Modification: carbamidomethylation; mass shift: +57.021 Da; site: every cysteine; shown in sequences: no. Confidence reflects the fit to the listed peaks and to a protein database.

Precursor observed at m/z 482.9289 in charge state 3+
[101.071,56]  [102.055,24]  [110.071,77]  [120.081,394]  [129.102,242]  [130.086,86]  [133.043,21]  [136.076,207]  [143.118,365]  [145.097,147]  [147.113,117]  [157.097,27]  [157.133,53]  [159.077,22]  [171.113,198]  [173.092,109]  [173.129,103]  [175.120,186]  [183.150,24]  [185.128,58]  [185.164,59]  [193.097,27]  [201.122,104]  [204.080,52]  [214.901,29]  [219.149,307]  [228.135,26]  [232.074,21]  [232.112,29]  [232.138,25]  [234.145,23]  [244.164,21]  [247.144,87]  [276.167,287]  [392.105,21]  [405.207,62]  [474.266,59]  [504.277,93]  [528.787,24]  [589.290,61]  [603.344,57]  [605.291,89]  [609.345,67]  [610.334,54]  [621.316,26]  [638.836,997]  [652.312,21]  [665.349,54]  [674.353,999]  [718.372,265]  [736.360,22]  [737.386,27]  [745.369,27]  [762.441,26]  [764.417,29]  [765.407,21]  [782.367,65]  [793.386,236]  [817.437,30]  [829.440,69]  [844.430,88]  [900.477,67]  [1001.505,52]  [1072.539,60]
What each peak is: y1 175.120 | y2 276.167 | y3 405.207 | y4 504.277 | y5 603.344 | y7 829.440 | y8 900.477 | y9 2+ 528.787 | y10 2+ 610.334 | y11 2+ 638.836 | y12 2+ 674.353 | b2 171.113 | b3 228.135 | b8 844.430 | y12-H2O 2+ 665.349 | a2 143.118 | immonium E 102.055 | immonium Y 136.076
Proposed peptide: VAGYRAPEVVETR
Certainty: 99%
PTMs: none
Formula: C63H103N19O20
Calculated monoisotopic mass: 1445.7627 Da
Mass error: +1.5 ppm
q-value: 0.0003
Observed mass: 1445.765 Da
Order taken from the database: P7-E8

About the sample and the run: Enzyme: trypsin. Mass spectrometer: Q Exactive HF.